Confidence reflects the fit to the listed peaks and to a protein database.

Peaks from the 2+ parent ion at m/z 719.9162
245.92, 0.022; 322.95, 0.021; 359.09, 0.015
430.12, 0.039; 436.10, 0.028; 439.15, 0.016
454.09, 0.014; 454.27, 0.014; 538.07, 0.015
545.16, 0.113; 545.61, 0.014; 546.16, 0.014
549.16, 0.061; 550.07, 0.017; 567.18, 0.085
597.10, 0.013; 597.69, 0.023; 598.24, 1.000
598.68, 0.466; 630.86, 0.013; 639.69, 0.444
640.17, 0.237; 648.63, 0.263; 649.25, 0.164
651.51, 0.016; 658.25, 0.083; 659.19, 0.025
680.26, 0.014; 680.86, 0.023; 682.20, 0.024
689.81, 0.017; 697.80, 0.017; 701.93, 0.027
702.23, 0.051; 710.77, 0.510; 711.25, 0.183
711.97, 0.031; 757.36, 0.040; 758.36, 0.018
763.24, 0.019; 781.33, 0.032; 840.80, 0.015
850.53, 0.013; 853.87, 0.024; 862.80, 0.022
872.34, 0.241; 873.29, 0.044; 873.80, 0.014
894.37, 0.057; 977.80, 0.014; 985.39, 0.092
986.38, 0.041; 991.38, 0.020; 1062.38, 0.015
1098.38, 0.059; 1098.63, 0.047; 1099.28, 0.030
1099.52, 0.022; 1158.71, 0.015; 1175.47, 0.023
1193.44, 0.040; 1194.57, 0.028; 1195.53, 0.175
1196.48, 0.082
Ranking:
* AATPLIDVLDALAR, near certain
Elemental formula: C64H111N17O20
Calculated mass: 1437.8191 Da
Neutral mass: 1437.818 Da
Order taken from the database: A13-R14
Ions assigned:
- y2, 245.92
- y3, 359.09
- y4, 430.12
- y5, 545.16
- y6, 658.25
- y7, 757.36
- y8, 872.34
- y9, 985.39
- y10, 1098.38
- y11, 1195.53
- y11++, 598.24
- y12++, 648.63
- b6, 567.18
- b7, 682.20
- b8, 781.33
- b9, 894.37
- b12, 1193.44
- y12-H2O++, 639.69
- b4-H2O, 322.95
- b5-H2O, 436.10
- b6-H2O, 549.16
- b10-H2O, 991.38
- b12-H2O, 1175.47
- p-H2O++, 710.77
- b6-H2O iso1, 550.07
- y6 iso1, 659.19
- y7 iso1, 758.36
- y8 iso1, 873.29
- y9 iso1, 986.38
- b12 iso1, 1194.57
- y11 iso1, 1196.48

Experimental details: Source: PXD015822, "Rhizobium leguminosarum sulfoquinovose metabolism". The sample was sourced from Rhizobium cf. leguminosarum. Whole-cell lysates in SDS buffer, acetone precipitation, urea/thiourea resuspension, TCEP reduction, chloroacetamide alkylation, overnight trypsin digestion, C18 StageTip cleanup; label-free DDA on LTQ Orbitrap Elite. Sample conditions: material: whole cell lysate; treatment: sulfoquinovose. Digestion of the proteins employed trypsin. Note that the data were acquired on LTQ Orbitrap Elite with CID fragmentation. The fragment scans are low resolution (about ±0.5 m/z).